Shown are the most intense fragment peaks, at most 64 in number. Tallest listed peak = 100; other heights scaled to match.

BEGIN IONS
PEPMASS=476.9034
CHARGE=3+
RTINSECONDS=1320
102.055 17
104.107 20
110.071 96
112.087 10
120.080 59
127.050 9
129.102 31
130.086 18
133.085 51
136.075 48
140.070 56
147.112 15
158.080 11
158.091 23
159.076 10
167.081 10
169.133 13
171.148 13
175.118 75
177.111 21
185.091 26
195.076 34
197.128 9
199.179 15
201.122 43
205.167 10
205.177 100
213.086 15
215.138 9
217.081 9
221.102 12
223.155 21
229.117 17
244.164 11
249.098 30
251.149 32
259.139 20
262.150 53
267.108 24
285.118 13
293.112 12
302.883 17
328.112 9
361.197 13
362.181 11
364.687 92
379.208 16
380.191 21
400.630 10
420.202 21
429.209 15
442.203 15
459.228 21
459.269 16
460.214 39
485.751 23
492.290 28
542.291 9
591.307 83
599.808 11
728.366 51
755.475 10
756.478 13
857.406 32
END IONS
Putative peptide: ETDLLQ(+0.98)HLSESR, confident, 99%
Molecular formula: C59H97N17O24 | Precursor error: -0.6 ppm | Explained intensity: 41% | Bonds covered: 8 of 11 | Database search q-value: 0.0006 | From protein: Carnitine O-palmitoyltransferase 1, muscle isoform (Cpt1b, Q924X2) | Organism: Mus musculus | Observed mass: 1427.688 Da | Residues the ladder does not order: E1-T2, L8-E10
Fragment matches:
mz,ion
110.071,immonium H
364.687,y6++
591.307,y5+
175.118,y1+
262.150,y2+
728.366,y6+
460.214,y4-H2O+
857.406,y7+
485.751,y8++
158.091,y1-NH3+
420.202,y7-H2O++
380.191,internal-LQ(+0.98)H
102.055,a1+
213.086,b2-H2O+
429.209,y7++
599.808,y10++
112.087,immonium R-NH3
542.291,y9++
328.112,b3-H2O+

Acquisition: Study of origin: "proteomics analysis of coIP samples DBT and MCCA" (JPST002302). The sample comes from Mus musculus. Sample conditions: genotype: wild type; treatment: anti-DBT antibody pull-down. Proteolysis was carried out with trypsin. Instrument: Q Exactive (fragmentation by HCD).